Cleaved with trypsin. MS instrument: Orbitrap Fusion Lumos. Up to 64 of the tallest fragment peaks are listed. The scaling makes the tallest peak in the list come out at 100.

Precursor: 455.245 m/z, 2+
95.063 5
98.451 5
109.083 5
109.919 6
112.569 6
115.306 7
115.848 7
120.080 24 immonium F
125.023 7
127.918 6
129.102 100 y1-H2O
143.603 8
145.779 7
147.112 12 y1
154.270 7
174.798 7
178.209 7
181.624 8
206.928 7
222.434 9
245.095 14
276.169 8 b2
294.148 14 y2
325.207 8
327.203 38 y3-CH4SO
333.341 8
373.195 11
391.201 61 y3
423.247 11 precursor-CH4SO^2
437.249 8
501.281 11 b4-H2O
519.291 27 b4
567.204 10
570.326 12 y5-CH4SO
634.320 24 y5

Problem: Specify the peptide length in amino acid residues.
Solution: Residue count: 7.

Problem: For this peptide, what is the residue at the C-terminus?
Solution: Lysine, symbol K.

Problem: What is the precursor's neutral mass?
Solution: 908.475 Da, where the mass equals 2 times (m/z − 1.00728).

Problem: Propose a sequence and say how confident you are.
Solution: FKKDPM[Oxidation]K (high)

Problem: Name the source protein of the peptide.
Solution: Membrane protein insertase YidC (yidC, A5FHA5), residues 427 to 433.

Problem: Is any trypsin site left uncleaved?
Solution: Cleavage was missed after K2 and K3, for a total of 2.

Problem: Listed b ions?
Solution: b2 and b4.